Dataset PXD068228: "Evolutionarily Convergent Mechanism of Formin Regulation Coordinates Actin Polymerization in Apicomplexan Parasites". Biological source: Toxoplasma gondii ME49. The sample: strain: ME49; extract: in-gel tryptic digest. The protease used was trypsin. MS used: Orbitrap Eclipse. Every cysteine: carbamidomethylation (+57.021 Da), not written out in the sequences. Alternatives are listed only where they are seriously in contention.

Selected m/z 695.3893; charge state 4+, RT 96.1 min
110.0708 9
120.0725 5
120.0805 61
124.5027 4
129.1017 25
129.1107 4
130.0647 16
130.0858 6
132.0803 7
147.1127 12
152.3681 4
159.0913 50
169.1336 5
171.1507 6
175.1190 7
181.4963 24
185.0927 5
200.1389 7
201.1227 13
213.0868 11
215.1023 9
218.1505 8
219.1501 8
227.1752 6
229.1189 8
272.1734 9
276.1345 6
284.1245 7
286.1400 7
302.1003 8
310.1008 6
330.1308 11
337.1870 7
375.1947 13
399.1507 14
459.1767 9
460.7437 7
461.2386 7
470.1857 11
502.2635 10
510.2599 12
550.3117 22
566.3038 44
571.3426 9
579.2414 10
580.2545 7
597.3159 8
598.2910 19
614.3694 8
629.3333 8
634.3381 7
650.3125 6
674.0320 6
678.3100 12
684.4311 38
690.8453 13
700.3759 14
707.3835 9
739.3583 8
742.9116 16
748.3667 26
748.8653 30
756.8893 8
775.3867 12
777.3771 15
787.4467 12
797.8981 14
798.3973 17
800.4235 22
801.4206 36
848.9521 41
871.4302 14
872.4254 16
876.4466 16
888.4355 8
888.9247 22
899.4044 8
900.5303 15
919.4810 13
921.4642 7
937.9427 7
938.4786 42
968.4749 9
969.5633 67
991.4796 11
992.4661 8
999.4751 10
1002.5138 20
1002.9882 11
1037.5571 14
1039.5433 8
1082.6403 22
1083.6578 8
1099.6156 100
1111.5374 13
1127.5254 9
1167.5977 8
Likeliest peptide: KVTLEILGDLPDADAKPPDNVLFVAK
Chance of being right: 90%
Formula: C127H208N30O39
Calculated monoisotopic mass: 2777.5215 Da
Mass error: +2.4 ppm
Backbone bonds with an ion: 10 of 25
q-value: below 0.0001
Protein's organism: Toxoplasma gondii
Precursor neutral mass: 2777.528 Da
Residues whose order the peaks leave open: K1-E5, L7-D9, D14-K16, P17-V24
Annotated peaks:
- y1, 147.1127
- y2, 218.1505
- y10, 1099.6156
- y10(2+), 550.3117
- y13(2+), 707.3835
- y14(2+), 742.9116
- y15(2+), 800.4235
- y16(2+), 848.9521
- y16(3+), 566.3038
- b5, 571.3426
- b6, 684.4311
- b9, 969.5633
- b10, 1082.6403
- y1-18, 129.1017
- y1-17, 130.0858
- y2-18, 200.1389
- y2-17, 201.1227
- y20-17(2+), 1039.5433
- PDA internal, 284.1245
- LGD internal, 286.1400
- DAD internal, 302.1003
- PDAD internal, 399.1507
- PDADA internal, 470.1857
- immonium F, 120.0805